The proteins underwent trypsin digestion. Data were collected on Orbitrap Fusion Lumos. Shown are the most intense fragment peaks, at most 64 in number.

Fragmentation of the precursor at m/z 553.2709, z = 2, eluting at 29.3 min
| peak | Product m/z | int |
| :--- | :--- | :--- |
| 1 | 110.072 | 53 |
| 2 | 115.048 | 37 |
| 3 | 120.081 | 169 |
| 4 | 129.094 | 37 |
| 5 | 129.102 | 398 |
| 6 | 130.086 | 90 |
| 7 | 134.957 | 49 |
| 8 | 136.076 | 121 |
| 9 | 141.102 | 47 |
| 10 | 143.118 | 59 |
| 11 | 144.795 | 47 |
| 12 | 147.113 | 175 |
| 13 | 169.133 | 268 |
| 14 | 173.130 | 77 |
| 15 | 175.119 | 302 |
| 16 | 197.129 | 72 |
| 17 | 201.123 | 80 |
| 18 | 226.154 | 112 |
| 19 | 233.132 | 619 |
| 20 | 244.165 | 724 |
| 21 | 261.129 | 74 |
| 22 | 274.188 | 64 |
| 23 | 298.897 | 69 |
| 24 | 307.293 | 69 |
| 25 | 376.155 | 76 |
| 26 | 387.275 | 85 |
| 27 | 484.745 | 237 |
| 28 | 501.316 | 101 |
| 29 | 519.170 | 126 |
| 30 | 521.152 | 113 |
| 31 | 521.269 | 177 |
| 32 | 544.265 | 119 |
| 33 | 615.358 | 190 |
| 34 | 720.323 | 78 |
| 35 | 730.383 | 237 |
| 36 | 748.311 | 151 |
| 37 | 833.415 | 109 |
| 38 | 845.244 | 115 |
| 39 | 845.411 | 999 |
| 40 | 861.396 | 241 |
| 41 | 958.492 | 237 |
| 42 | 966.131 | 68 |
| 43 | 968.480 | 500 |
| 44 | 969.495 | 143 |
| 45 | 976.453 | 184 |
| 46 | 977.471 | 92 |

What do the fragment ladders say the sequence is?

The neutral mass is 1104.527 Da for the 2+ precursor at m/z 553.2709.

y ladder from the C-terminus, baseline water + proton = 19.018:
y1 175.119: +156.101 = R
y2 274.188: +99.069 = V
y3 387.275: +113.087 = L/I
y4 501.316: +114.041 = N
y5 615.358: +114.042 = N
y6 730.383: +115.025 = D
y7 845.411: +115.028 = D
y8 958.492: +113.081 = L/I
Last y -> MH+ (whole peptide): 147.04 = M(+15.99)

b series, read from the N-terminus, beginning at a proton (1.007):
b2 261.129: +260.122 = a gap that fits L/I + M(+15.99), or P + Y (order open)
b3 376.155: +115.026 = D

For the matched peptide, M[+15.9949]LDDNNLVR, the calculated mass is 1104.523 Da. These steps cannot tell L from I.

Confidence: near certain, 99%
Ions assigned: 175.119 y1 +R, 274.188 y2 +V, 387.275 y3 +L, 501.316 y4 +N, 615.358 y5 +N, 730.383 y6 +D, 845.411 y7 +D, 958.492 y8 +L, 261.129 b2 +M[+15.9949]L, 376.155 b3 +D, 197.129 b2-CH4SO, 233.132 a2, 521.269 parent-CH4SO++, 544.265 parent-H2O++